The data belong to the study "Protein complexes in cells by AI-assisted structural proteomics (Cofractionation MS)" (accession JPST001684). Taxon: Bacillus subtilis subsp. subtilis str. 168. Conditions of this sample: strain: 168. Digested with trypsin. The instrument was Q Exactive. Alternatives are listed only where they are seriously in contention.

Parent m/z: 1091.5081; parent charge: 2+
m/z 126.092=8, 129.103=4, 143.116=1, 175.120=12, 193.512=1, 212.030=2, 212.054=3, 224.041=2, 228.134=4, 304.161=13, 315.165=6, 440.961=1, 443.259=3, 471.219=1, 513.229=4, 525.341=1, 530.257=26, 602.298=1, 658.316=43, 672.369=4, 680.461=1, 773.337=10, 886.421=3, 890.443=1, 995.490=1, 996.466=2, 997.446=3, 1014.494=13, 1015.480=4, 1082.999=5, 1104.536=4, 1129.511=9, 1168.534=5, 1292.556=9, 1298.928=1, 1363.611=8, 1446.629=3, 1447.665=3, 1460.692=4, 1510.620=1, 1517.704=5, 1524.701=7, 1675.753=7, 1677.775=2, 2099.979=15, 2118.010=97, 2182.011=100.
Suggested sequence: KSGK[+42.0106]GTAM[+15.9949]AYDQIDGAPEER
How sure: 55%
Other candidates: [+42.0106]-KSGKGTAM[+15.9949]AYDQIDGAPEER (20%); K[+42.0106]SGKGTAM[+15.9949]AYDQIDGAPEER (10%); something else (15%)
Fragment matches (first sequence): 126.092 (Imm-K(ac)-NH3); 143.116 (Imm-K(ac)); 175.120 (y1); 304.161 (y2); 315.165 (int. SGK[+42.0106]); 443.259 (b4); 513.229 (y4-NH3); 530.257 (y4); 658.316 (y6); 672.369 (b7); 773.337 (y7); 886.421 (y8); 890.443 (b9); 996.466 (y9-H2O); 997.446 (y9-NH3); 1014.494 (y9); 1082.999 (precursor-NH3++); 1104.536 (b11-CH4SO); 1129.511 (y10); 1168.534 (b11); 1292.556 (y11); 1363.611 (y12); 1460.692 (b14-CH4SO); 1510.620 (y13); 1524.701 (b14); 1675.753 (y16-CH4SO); 2182.011 (precursor)